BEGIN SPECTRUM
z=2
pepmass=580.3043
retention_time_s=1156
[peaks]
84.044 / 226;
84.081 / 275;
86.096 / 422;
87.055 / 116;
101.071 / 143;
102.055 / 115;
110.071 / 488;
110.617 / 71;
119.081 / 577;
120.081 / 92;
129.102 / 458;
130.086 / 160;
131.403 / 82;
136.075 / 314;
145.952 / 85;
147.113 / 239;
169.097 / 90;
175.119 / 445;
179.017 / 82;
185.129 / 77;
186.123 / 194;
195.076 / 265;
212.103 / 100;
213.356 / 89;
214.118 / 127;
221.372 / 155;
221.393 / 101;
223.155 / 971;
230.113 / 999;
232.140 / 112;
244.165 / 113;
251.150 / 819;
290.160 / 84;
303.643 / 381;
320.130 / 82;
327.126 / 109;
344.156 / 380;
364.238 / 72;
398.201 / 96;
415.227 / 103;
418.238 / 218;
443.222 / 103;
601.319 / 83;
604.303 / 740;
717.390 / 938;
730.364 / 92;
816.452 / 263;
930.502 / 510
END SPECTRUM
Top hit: TQNVLGEK[Carboxymethyl]GR
Confidence in the match: 75%
Close rivals: another sequence or form (25%)
Fragment annotation:
m/z 230.113: b2
m/z 717.390: y6
m/z 604.303: y5
m/z 930.502: y8
m/z 175.119: y1
m/z 86.096: immonium L/I
m/z 344.156: b3
m/z 816.452: y7
m/z 84.044: immonium E-H2O
m/z 418.238: y3
m/z 186.123: internal NV-CO
m/z 101.071: immonium Q
m/z 214.118: internal NV
m/z 87.055: immonium N
m/z 102.055: immonium E
m/z 232.140: y2
m/z 327.126: b3-NH3
m/z 415.227: a4
m/z 443.222: b4
m/z 212.103: b2-H2O

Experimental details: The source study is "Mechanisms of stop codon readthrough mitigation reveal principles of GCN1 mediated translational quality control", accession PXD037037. The study covers Caenorhabditis elegans and Homo sapiens. The proteins had been digested by trypsin. Instrument = Q Exactive HF; fragmentation = HCD.